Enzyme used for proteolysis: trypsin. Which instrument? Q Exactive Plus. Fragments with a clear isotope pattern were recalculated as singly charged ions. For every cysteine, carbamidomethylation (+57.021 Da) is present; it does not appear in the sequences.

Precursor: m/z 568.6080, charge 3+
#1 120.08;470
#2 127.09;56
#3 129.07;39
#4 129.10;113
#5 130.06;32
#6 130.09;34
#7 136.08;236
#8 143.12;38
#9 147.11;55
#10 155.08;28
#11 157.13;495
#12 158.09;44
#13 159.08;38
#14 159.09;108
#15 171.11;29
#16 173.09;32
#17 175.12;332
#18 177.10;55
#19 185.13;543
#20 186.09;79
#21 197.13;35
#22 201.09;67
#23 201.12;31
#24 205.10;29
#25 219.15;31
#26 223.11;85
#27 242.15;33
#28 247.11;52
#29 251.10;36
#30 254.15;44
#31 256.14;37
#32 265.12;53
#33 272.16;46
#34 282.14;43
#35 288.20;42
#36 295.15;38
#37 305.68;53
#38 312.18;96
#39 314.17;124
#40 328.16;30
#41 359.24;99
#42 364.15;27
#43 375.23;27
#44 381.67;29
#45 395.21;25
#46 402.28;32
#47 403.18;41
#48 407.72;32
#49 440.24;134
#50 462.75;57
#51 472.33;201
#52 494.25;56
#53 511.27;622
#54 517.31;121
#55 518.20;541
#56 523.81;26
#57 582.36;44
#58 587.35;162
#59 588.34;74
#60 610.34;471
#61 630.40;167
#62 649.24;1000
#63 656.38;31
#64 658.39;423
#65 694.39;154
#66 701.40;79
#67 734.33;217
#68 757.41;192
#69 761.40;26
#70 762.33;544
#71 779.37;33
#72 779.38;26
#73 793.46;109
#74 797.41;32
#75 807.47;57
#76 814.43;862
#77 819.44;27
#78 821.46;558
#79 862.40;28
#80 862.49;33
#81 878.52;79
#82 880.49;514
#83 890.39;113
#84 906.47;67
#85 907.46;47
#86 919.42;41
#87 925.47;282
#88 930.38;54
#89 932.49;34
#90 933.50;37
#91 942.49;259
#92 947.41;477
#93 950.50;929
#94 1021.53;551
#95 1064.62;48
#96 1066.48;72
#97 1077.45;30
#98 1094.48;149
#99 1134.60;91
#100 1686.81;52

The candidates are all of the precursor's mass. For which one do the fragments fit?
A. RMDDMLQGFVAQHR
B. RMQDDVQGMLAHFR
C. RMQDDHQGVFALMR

Option A: RMDDMLQGFVAQHR.

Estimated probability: 0.99
Peak assignments:
* 175.12 = y1
* 312.18 = y2
* 440.24 = y3
* 511.27 = y4
* 256.14 = y4++
* 610.34 = y5
* 305.68 = y5++
* 757.41 = y6
* 814.43 = y7
* 407.72 = y7++
* 942.49 = y8
* 403.18 = b3
* 518.20 = b4
* 649.24 = b5
* 762.33 = b6
* 381.67 = b6++
* 890.39 = b7
* 947.41 = b8
* 1094.48 = b9
* 158.09 = y1-NH3
* 295.15 = y2-NH3
* 494.25 = y4-NH3
* 797.41 = y7-NH3
* 925.47 = y8-NH3
* 930.38 = b8-NH3
* 1077.45 = b9-NH3
* 734.33 = a6
* 862.40 = a7
* 919.42 = a8
* 1066.48 = a9
* 143.12 = int. VA-CO
* 171.11 = int. VA
* 177.10 = int. GF-CO
* 186.09 = int. QG
* 205.10 = int. GF
* 242.15 = int. LQ
* 120.08 = F immonium